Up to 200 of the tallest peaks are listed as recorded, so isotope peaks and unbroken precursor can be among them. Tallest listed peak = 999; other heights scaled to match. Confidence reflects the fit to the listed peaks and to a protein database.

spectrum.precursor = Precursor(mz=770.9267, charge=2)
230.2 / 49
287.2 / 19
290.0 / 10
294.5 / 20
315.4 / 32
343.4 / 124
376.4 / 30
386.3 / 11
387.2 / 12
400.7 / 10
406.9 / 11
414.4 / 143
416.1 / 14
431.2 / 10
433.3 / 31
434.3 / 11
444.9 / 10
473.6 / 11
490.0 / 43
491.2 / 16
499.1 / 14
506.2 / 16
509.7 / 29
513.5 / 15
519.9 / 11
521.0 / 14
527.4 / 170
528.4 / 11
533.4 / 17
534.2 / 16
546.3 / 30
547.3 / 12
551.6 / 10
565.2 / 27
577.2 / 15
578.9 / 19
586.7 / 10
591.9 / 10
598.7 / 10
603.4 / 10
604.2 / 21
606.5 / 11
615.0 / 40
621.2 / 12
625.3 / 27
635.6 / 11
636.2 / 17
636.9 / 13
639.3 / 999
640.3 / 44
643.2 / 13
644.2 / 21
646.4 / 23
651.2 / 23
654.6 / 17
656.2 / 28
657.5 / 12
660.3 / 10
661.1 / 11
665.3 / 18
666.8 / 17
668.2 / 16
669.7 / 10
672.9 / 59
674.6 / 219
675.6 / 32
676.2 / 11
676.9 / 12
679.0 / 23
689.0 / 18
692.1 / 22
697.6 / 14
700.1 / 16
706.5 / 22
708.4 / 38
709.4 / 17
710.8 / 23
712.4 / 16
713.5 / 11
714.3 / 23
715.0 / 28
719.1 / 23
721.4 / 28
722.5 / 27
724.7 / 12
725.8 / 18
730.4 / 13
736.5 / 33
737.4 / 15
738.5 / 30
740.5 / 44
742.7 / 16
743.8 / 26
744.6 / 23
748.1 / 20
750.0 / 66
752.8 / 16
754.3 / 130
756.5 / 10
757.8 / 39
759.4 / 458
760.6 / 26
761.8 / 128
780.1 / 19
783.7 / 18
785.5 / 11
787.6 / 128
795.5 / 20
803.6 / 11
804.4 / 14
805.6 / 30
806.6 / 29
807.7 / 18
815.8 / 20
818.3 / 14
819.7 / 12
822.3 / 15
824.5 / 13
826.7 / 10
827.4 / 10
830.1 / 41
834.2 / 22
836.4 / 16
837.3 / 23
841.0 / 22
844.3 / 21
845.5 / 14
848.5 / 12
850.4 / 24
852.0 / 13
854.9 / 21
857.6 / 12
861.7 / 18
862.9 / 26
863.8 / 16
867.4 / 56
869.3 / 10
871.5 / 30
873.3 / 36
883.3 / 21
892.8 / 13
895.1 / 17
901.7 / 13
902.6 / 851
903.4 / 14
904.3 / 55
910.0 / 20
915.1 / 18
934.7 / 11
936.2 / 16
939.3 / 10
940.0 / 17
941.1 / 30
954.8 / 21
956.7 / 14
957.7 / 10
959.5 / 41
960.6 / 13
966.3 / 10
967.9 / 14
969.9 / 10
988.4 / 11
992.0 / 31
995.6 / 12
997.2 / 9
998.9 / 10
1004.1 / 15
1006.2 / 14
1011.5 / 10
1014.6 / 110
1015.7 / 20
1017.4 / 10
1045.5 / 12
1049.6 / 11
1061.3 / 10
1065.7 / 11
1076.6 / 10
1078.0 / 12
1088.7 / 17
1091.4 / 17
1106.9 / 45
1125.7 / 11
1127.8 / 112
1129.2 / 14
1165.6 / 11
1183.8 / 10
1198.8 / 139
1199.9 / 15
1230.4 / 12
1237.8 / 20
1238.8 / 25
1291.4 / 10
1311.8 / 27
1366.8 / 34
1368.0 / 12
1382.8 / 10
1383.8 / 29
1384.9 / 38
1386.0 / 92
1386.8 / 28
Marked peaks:
a1 315.4
b1 343.4
b2 414.4
b3 527.4
b3 iso1 528.4
y4-NH3 565.2
y5 639.3
y5 iso1 640.3
a4 646.4
b4 674.6
b4 iso1 675.6
y6-H2O 736.5
y6-H2O iso1 737.4
y6 754.3
precursor-H2O²⁺ 761.8
b5 787.6
y7 867.4
b6 902.6
b6 iso1 903.4
y8 1014.6
y8 iso1 1015.7
b8 1106.9
y9 1127.8
y10 1198.8
y10 iso1 1199.9
b9 1237.8
b10 1366.8
b10 iso1 1368.0
Interpretation: (+229.16)-LALFLN(+0.98)GFMER
Conf.: 0.99
Alternatives: none
Explained intensity: 50% | Bond coverage: 9 of 10 | Protein: Exocyst complex component Sec8 (PAPYR_999, A0ABQ8UZY6) | Location: 842-852 | Taxon: Paratrimastix pyriformis | Precursor neutral mass: 1539.839 Da | Residues whose order the peaks leave open: G7-F8

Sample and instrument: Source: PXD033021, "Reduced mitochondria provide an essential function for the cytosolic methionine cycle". Organism of origin: Paratrimastix pyriformis. Sample details: material: cells; tmt channels: differential centrifugation subcellular fractions (LOPIT). enzyme=trypsin. Acquired on Orbitrap Fusion with CID. The fragment scans are low resolution (about ±0.5 m/z).